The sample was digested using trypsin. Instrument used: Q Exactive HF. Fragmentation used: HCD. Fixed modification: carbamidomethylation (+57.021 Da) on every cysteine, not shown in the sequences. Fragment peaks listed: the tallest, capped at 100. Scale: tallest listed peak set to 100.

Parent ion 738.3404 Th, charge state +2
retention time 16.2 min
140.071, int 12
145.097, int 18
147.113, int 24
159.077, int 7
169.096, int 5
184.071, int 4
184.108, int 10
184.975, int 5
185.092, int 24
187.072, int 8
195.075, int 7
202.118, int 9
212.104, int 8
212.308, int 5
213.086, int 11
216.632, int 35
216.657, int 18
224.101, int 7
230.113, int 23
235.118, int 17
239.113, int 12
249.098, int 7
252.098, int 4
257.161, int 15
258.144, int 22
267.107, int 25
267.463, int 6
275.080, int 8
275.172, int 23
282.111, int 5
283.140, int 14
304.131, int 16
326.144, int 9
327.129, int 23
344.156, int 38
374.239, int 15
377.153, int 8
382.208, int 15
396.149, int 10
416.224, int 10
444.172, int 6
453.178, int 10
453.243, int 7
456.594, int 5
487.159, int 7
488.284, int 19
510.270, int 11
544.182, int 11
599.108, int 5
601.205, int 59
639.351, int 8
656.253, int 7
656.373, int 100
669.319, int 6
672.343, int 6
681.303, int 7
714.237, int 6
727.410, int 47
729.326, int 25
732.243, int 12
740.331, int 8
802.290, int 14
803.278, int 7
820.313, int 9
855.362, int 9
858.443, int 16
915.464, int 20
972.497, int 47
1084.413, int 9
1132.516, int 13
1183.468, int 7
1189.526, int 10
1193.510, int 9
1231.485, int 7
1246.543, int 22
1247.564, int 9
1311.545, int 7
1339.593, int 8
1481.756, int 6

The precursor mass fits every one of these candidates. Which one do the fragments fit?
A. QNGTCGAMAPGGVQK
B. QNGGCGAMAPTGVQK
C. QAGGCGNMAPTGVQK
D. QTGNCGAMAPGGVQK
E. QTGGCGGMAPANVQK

The answer is E.

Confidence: 99%
Fragment annotation:
- y1, 147.113
- y2, 275.172
- y3, 374.239
- y4, 488.284
- y6, 656.373
- y7, 727.410
- y8, 858.443
- y9, 915.464
- y10, 972.497
- y11, 1132.516
- y12, 1189.526
- y13, 1246.543
- b2, 230.113
- b4, 344.156
- b9, 820.313
- y2-H2O, 257.161
- y2-NH3, 258.144
- y6-NH3, 639.351
- b2-H2O, 212.104
- b2-NH3, 213.086
- b4-H2O, 326.144
- b4-NH3, 327.129
- b5-NH3, 487.159
- b6-NH3, 544.182
- b7-NH3, 601.205
- b8-NH3, 732.243
- b9-H2O, 802.290
- b9-NH3, 803.278
- b12-H2O, 1084.413
- b14-H2O, 1311.545
- a2, 202.118
- precursor-H2O(2+), 729.326
- int TG, 159.077
- int AP, 169.096
- int GGC, 275.080
- int PAN, 283.140
- int PANV, 382.208
- int PANVQ, 510.270